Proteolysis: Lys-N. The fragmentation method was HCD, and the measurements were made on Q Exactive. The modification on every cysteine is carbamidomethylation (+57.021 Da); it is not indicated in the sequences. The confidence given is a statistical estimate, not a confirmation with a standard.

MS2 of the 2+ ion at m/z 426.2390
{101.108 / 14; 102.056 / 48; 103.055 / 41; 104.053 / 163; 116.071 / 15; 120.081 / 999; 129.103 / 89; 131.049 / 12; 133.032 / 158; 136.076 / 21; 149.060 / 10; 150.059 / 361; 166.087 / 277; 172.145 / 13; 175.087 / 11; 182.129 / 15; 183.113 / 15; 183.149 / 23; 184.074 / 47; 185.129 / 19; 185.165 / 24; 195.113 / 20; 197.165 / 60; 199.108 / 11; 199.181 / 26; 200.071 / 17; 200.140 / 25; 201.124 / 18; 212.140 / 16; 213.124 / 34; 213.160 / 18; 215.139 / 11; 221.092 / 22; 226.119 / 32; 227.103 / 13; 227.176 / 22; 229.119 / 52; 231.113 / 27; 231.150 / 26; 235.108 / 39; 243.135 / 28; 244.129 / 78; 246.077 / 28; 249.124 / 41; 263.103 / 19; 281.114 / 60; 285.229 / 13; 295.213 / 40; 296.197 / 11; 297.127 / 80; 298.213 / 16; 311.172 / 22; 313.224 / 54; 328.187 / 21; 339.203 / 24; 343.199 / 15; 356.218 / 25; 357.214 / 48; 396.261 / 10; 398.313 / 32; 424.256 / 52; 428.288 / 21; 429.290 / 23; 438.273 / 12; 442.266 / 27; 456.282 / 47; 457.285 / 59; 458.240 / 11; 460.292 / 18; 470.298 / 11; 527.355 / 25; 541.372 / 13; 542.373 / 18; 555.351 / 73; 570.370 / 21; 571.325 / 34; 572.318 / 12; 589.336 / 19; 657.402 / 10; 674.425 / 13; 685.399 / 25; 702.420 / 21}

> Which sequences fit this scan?
#1 KALIEFM (probable, 90%)

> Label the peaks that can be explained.
101.108	a1+
102.056	Imm-E
104.053	Imm-M
120.081	Imm-F
150.059	y1+
172.145	a2+
182.129	b2-H2O+
183.113	b2-NH3+
185.129	internal AL
199.181	internal LI-CO
200.140	b2+
215.139	internal IE-CO
227.176	internal LI
243.135	internal IE
285.229	a3+
295.213	b3-H2O+
296.197	b3-NH3+
297.127	y2+
298.213	internal ALI
313.224	b3+
343.199	b6-NH3++
356.218	internal LIE
527.355	a5+
555.351	b5+
674.425	a6+
685.399	b6-NH3+
702.420	b6+

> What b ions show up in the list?
b2, b3, b5 and b6.

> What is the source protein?
Thioredoxin domain-containing protein (A0A1I8I8U9), residues 824 to 830; number of other genes with the same peptide: 3.

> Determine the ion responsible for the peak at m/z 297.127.
The signal at m/z 297.127 corresponds to y2+, namely the last 2 residues (FM), charge 1+.